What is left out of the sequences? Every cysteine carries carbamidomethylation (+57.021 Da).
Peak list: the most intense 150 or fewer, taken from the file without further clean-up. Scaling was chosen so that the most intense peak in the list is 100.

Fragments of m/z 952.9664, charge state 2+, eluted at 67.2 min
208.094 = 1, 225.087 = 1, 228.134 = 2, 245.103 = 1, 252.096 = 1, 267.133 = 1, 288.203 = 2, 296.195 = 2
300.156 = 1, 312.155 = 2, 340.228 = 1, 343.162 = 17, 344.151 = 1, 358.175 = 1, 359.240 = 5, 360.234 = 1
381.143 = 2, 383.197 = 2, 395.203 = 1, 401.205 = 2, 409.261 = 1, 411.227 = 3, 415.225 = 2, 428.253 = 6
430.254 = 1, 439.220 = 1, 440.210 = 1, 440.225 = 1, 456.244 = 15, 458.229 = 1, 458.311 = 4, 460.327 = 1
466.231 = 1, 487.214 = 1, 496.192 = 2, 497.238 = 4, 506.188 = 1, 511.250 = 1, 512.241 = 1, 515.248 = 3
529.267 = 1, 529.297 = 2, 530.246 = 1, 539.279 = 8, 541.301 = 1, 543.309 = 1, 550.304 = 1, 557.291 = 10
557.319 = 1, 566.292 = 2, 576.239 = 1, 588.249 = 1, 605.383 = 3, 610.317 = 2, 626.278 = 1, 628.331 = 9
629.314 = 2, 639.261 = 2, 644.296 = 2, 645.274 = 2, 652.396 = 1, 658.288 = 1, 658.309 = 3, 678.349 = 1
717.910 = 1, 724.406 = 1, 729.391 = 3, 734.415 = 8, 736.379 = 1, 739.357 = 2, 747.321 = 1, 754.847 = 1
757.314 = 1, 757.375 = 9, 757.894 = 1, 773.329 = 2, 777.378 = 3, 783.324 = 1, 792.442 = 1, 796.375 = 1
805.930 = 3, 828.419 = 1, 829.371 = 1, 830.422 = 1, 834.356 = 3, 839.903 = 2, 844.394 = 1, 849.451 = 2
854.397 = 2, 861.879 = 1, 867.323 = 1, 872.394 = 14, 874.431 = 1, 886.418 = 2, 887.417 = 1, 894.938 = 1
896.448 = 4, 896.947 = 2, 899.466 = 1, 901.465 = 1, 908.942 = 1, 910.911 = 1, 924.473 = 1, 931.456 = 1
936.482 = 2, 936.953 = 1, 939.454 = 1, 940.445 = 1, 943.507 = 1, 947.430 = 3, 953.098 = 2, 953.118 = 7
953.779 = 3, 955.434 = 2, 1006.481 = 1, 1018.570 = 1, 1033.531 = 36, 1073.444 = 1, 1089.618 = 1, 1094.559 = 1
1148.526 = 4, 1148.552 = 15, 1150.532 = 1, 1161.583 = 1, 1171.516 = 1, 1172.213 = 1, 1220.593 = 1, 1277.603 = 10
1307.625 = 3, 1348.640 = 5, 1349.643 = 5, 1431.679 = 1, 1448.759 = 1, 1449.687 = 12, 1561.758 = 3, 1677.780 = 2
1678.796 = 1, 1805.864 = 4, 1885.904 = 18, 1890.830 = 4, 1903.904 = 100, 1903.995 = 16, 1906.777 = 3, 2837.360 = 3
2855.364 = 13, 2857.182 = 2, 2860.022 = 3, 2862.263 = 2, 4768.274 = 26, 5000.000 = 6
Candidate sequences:
  VQDITAEDPSDEFVALR (99%)
PTMs: none | Molecular formula: C82H129N21O31 | Mass error: +1.0 ppm | Bond coverage: 15 of 16 | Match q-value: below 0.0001 | Precursor neutral mass: 1903.918 Da | Stretches of unproven order: L16-R17
Matched peaks:
- 1033.53: y9+
- 343.16: b3+
- 1148.55: y10+
- 456.24: b4+
- 872.39: b8+
- 1449.69: y13+
- 1277.60: y11+
- 557.29: b5+
- 628.33: b6+
- 757.38: b7+
- 734.42: y6+
- 539.28: b5-H2O+
- 428.25: a4+
- 359.24: y3+
- 1349.64: y12+ M+1
- 1348.64: y12+
- 458.31: y4+
- 1805.86: y16+
- 605.38: y5+
- 739.36: b7-H2O+
- 610.32: b6-H2O+
- 1677.78: y15+
- 936.48: y8+
- 401.21: int. DITA
- 228.13: b2+
- 288.20: y2+
- 529.30: a5+
- 854.40: b8-H2O+
- 849.45: y7+
- 1678.80: y15+ M+1
- 439.22: b4-NH3+
- 1171.52: b11+
- 1431.68: y13-H2O+

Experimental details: The material is from Adineta vaga. The protein sample was treated with trypsin for digestion. Spectra from timsTOF Pro.